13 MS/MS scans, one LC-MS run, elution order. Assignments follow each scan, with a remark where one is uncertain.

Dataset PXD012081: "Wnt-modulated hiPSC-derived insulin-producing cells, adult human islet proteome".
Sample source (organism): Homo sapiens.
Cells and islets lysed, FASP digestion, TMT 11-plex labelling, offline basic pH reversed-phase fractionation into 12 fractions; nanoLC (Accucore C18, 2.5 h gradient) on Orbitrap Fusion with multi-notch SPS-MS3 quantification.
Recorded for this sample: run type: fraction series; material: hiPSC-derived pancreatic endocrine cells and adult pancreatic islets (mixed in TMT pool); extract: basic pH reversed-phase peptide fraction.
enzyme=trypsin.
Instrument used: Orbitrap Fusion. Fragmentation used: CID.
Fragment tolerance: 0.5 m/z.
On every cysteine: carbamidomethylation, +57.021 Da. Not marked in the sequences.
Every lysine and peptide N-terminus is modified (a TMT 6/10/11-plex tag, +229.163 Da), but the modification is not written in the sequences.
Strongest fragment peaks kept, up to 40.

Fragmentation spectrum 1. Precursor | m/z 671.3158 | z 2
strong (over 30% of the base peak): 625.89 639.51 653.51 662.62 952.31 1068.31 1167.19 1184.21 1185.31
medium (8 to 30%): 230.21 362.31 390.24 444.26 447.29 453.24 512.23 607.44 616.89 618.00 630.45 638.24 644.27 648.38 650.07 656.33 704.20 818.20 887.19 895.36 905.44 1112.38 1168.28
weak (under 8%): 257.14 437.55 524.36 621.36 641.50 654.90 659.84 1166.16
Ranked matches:
1. CGPCNSYVR - 99%
Modifications: only the fixed ones; Mass error: +0.2 ppm; Explained intensity: 46%; Measured neutral mass: 1340.617 Da
Matched peaks:
* 524.36 = y4
* 638.24 = y5
* 895.36 = y7
* 952.31 = y8
* 390.24 = b1
* 447.29 = b2
* 704.20 = b4
* 818.20 = b5
* 905.44 = b6
* 1068.31 = b7
* 1167.19 = b8
* 257.14 = y2-NH3
* 621.36 = y5-NH3
* 887.19 = b6-H2O
* 362.31 = a1
* 662.62 = p-H2O²⁺
* 1168.28 = b8 isotope

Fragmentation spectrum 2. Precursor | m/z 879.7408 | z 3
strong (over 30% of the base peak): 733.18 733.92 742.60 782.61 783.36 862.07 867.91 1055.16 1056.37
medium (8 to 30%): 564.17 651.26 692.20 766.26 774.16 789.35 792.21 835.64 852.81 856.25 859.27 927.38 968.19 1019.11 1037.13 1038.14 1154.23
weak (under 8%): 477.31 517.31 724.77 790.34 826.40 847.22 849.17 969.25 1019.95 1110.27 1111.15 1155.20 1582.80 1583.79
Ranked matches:
1. SSLSGQSSM[Oxidation]SGQTVSTTDSSTSNR - 90%
Modifications: oxidation on M9; Mass error: -1.1 ppm; Explained intensity: 32%; Measured neutral mass: 2636.201 Da
Matched peaks:
* 477.31 = y4
* 564.17 = y5
* 651.26 = y6
* 766.26 = y7
* 968.19 = y9
* 517.31 = b3
* 789.35 = b6
* 742.60 = b13²⁺
* 1582.80 = b14
* 792.21 = b14²⁺
* 835.64 = b15²⁺
* 849.17 = y8-H2O
* 859.27 = b7-NH3
* 733.18 = b13-H2O²⁺
* 826.40 = b15-H2O²⁺
* 927.38 = b17-H2O²⁺
* 692.20 = y13²⁺ or b12²⁺
* 790.34 = b6 isotope
* 969.25 = y9 isotope
* 1583.79 = b14 isotope

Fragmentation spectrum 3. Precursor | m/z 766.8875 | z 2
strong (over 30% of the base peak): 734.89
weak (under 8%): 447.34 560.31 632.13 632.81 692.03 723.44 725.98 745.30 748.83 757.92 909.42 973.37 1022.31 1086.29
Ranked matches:
1. GSADYSM[Oxidation]EAK - 90%
Modifications: oxidation on M7; Mass error: +0.7 ppm; Explained intensity: 12%; Measured neutral mass: 1531.760 Da
Matched peaks:
* 447.34 = y2
* 973.37 = y6
* 560.31 = b4
* 757.92 = p-H2O²⁺

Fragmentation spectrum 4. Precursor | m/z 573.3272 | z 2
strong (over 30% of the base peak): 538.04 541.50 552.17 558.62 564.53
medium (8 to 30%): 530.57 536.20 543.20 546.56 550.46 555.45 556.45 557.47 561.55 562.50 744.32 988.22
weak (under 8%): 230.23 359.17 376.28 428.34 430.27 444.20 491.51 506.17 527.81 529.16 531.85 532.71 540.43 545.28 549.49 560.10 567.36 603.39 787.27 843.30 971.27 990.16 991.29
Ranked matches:
1. EALSNVQR - 90%
Modifications: only the fixed ones; Mass error: -0.4 ppm; Explained intensity: 19%; Measured neutral mass: 1144.640 Da
Matched peaks:
* 603.39 = y5
* 787.27 = y7
* 359.17 = b1
* 430.27 = b2
* 543.20 = b3
* 744.32 = b5
* 843.30 = b6
* 971.27 = b7
* 564.53 = p-H2O²⁺

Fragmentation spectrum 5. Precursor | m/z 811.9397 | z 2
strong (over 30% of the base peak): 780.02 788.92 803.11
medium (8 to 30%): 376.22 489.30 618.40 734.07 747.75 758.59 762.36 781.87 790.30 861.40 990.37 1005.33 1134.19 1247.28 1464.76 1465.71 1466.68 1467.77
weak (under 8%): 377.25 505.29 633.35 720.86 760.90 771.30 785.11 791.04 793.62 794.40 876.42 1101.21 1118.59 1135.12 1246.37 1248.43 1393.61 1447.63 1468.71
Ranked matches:
1. FQQENEELK - 99%
Modifications: only the fixed ones; Mass error: -4.2 ppm; Explained intensity: 29%; Measured neutral mass: 1621.865 Da
Matched peaks:
* 376.22 = y1
* 489.30 = y2
* 618.40 = y3
* 861.40 = y5
* 990.37 = y6
* 1118.59 = y7
* 505.29 = b2
* 633.35 = b3
* 762.36 = b4
* 876.42 = b5
* 1005.33 = b6
* 803.11 = p-H2O²⁺

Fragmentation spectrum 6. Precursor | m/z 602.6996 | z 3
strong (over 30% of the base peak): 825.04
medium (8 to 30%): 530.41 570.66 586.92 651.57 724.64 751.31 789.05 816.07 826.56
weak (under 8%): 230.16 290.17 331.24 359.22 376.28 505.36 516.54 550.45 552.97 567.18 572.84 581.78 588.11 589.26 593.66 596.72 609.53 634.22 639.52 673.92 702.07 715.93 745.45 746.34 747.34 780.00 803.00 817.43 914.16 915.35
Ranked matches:
1. ETELKLEEK - 99%
Modifications: only the fixed ones; Mass error: +0.8 ppm; Explained intensity: 25%; Measured neutral mass: 1805.077 Da
Matched peaks:
* 376.28 = y1
* 505.36 = y2
* 634.22 = y3
* 747.34 = y4
* 552.97 = y5²⁺
* 609.53 = y6²⁺
* 673.92 = y7²⁺
* 724.64 = y8²⁺
* 530.41 = b5²⁺
* 586.92 = b6²⁺
* 651.57 = b7²⁺
* 596.72 = p-H2O³⁺

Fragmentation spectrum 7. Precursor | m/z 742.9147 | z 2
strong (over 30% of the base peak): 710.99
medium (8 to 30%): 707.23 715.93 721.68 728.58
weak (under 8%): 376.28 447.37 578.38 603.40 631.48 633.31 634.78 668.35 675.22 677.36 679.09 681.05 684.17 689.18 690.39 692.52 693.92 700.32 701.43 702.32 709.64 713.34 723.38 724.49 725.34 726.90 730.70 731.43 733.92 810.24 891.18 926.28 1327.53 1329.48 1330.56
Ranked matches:
1. DTGQIFAM[Oxidation]K - 90%
Modifications: oxidation on M8; Mass error: +2.6 ppm; Explained intensity: 6%; Measured neutral mass: 1483.815 Da
Matched peaks:
* 376.28 = y1
* 631.48 = b4
* 724.49 = y4-NH3
* 733.92 = p-H2O²⁺

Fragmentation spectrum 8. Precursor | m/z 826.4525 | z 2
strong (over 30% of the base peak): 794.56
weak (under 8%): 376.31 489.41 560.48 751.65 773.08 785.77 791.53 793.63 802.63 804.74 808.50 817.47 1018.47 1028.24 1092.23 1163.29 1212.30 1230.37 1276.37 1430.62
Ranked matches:
1. QM[Oxidation]ESELEALK - 90%
Modifications: oxidation on M2; Mass error: +0.0 ppm; Explained intensity: 8%; Measured neutral mass: 1650.890 Da
Matched peaks:
* 376.31 = y1
* 489.41 = y2
* 560.48 = y3
* 802.63 = y5
* 817.47 = p-H2O²⁺

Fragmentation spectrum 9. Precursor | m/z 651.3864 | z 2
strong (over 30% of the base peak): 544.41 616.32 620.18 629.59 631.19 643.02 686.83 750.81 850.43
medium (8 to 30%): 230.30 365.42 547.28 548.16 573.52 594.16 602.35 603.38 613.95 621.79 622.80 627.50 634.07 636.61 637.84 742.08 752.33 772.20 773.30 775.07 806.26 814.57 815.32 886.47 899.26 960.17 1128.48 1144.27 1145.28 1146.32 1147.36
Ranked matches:
1. TQAELLLER - 55%
Measured neutral mass: 1300.758 Da
Matched peaks:
* 772.20 = y6 or b5

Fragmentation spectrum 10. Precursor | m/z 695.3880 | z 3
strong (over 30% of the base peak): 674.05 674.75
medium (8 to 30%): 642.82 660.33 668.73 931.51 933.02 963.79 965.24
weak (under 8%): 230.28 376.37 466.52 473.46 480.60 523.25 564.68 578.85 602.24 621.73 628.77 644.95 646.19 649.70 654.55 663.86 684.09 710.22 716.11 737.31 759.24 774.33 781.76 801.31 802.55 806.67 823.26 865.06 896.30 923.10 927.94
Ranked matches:
1. NEEKPVQM[Oxidation]MFK - 90%
Modifications: oxidation on M8; Mass error: +0.3 ppm; Explained intensity: 17%; Measured neutral mass: 2083.142 Da
Matched peaks:
* 376.37 = y1
* 523.25 = y2
* 654.55 = y3
* 806.67 = y9²⁺
* 473.46 = b2
* 602.24 = b3
* 480.60 = b4²⁺
* 642.82 = b7²⁺
* 716.11 = b8²⁺
* 781.76 = b9²⁺
* 931.51 = a4

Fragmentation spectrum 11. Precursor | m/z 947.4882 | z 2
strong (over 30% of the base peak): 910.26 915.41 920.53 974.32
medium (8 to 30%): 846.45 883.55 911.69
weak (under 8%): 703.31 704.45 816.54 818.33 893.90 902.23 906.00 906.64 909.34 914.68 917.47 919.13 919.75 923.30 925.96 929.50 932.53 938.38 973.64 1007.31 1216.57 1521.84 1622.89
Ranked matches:
1. M[Oxidation]FTSM[Oxidation]DPPPVELIR - 60%
Measured neutral mass: 1892.962 Da
Matched peaks:
* 920.53 = y8
* 974.32 = b6

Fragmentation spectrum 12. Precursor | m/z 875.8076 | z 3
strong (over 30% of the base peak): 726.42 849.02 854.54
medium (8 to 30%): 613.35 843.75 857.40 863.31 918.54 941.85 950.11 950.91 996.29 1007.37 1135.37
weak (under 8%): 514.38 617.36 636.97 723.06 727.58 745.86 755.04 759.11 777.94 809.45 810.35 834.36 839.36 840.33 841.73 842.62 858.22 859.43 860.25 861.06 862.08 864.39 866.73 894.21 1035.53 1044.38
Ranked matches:
1. NVAVIPPGTGM[Oxidation]AHQINLEYLSR - 90%
Modifications: oxidation on M11; Mass error: +2.4 ppm; Explained intensity: 26%; Measured neutral mass: 2624.401 Da
Matched peaks:
* 894.21 = y7
* 1007.37 = y8
* 950.11 = y17²⁺
* 613.35 = b4
* 726.42 = b5
* 1044.38 = b18²⁺
* 857.40 = b15-H2O²⁺
* 941.85 = y17-NH3²⁺ or y17-H2O²⁺
* 1135.37 = y9 or b10
* 727.58 = b5 isotope

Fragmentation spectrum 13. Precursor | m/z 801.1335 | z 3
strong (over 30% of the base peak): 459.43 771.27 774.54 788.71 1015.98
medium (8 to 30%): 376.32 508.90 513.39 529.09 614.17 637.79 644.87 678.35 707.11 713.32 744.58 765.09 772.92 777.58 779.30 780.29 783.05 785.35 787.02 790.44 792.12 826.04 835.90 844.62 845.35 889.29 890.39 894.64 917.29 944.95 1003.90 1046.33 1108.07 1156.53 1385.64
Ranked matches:
1. KNTDVPLEGYLVTPIQR - 99%
Modifications: only the fixed ones; Mass error: +0.2 ppm; Explained intensity: 49%; Measured neutral mass: 2400.379 Da
Matched peaks:
* 614.17 = y5
* 713.32 = y6
* 1046.33 = y9
* 644.87 = y11²⁺
* 1385.64 = y12
* 917.29 = b4
* 459.43 = b4²⁺
* 508.90 = b5²⁺
* 678.35 = b8²⁺
* 707.11 = b9²⁺
* 788.71 = b10²⁺
* 844.62 = b11²⁺
* 894.64 = b12²⁺
* 944.95 = b13²⁺
* 785.35 = b3-NH3
* 779.30 = b10-H2O²⁺
* 835.90 = b11-H2O²⁺
* 774.54 = a3
* 889.29 = a4